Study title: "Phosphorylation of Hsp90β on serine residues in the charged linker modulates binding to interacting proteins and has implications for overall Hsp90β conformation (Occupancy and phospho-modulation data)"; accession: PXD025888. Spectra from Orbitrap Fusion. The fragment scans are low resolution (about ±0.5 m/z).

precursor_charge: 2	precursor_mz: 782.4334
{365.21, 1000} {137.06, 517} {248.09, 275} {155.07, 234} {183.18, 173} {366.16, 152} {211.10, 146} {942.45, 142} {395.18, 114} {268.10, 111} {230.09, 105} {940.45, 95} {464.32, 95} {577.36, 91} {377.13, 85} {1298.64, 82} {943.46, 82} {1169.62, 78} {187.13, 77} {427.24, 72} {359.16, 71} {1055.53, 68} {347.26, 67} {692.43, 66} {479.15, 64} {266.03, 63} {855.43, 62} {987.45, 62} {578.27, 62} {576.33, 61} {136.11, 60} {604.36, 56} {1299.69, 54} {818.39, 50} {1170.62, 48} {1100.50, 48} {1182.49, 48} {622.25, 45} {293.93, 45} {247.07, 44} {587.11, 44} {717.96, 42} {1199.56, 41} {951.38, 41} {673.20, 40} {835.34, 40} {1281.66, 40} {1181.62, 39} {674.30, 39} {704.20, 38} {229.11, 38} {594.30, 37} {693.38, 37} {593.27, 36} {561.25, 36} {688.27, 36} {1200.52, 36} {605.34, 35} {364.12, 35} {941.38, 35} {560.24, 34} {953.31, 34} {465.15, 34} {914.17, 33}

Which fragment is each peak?
155.07 = y1; 268.10 = y2; 365.21 = y3; 464.32 = y4; 577.36 = y5; 692.43 = y6; 942.45 = y8; 1055.53 = y9; 1169.62 = y10; 1298.64 = y11; 717.96 = y12^2+; 266.03 = b2; 395.18 = b3; 622.25 = b5; 987.45 = b8; 1100.50 = b9; 1199.56 = b10; 137.06 = y1-18; 1281.66 = y11-17; 248.09 = b2-18; 377.13 = b3-18; 604.36 = b5-18; 1181.62 = b10-18; 1182.49 = b10-17; 594.30 = a5; 136.11 = imm Y; 366.16 = y3 isotope; 465.15 = y4 isotope; 693.38 = y6 isotope; 943.46 = y8 isotope; 1170.62 = y10 isotope; 1200.52 = b10 isotope; 1299.69 = y11 isotope

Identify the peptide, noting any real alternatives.
1) EK[+8.0142]ENLSYDLVPLK[+8.0142] (high)

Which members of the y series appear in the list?
y1, y2, y3, y4, y5, y6, y8, y9, y10, y11 and y12.

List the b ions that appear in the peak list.
b2, b3, b5, b8, b9 and b10.

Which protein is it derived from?
Heat shock protein 105 kDa (HSPH1, Q92598), residues 83 to 95.